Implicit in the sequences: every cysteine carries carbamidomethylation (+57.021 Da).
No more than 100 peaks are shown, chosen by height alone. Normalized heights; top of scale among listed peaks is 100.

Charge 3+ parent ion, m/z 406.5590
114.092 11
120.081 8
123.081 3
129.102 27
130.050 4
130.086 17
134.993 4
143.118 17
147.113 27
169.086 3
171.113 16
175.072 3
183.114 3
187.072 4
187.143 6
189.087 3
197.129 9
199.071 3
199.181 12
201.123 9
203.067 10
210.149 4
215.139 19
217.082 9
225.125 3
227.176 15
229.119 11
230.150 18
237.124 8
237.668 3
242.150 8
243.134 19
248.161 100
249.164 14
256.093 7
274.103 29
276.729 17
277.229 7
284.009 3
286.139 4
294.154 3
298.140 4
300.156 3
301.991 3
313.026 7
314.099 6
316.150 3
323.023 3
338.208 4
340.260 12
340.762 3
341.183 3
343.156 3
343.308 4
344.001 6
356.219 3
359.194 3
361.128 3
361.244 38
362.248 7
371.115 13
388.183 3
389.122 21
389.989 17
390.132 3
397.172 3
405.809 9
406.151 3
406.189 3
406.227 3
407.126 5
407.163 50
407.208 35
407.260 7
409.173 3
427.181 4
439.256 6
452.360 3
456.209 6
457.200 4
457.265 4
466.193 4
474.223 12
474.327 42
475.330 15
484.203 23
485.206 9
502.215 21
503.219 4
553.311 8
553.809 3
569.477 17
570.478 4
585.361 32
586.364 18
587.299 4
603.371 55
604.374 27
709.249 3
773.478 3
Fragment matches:
147.11	y1 +K
248.16	y2 +T
361.24	y3 +I
474.33	y4 +L
237.67	y4(2+)
603.37	y5 +E
773.48	y7 +GI
229.12	b2 +LD
316.15	b3 +S
502.22	b5 +EG
129.10	y1-18
130.09	y1-17
230.15	y2-18
585.36	y5-18
298.14	b3-18
427.18	b4-18
484.20	b5-18
201.12	a2
474.22	a5
143.12	int(GI-28)
171.11	int(GI)
175.07	int(DS-28)
187.07	int(EG)
187.14	int(IT-28)
189.09	int(SE-28)
197.13	int(IT-18)
199.07	int(SE-18)
199.18	int(LI-28)
203.07	int(DS)
215.14	int(IT)
217.08	int(SE)
225.13	int(IE-18)
227.18	int(LI)
243.13	int(IE)
256.09	int(SEG-18)
274.10	int(SEG)
300.16	int(EGI)
338.21	int(IEL-18)
356.22	int(IEL)
457.27	int(ELIT)
249.16	y2 iso1
362.25	y3 iso1
475.33	y4 iso1
485.21	b5-18 iso1
503.22	b5 iso1
586.36	y5-18 iso1
604.37	y5 iso1
Best hit: LDSEGIELITK
How sure: 99%
PTMs: none
Calculated monoisotopic mass: 1216.6551 Da
Precursor mass error: +0.1 ppm
Backbone bonds with an ion: 9 of 10
From protein: Cyclin-dependent kinase 17 (CDK17, Q00537)
Protein positions: 442-452
Measured neutral mass: 1216.655 Da
Stretches of unproven order: L1-D2

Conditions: This one is from Homo sapiens. Enzyme: trypsin. Fragmentation by HCD.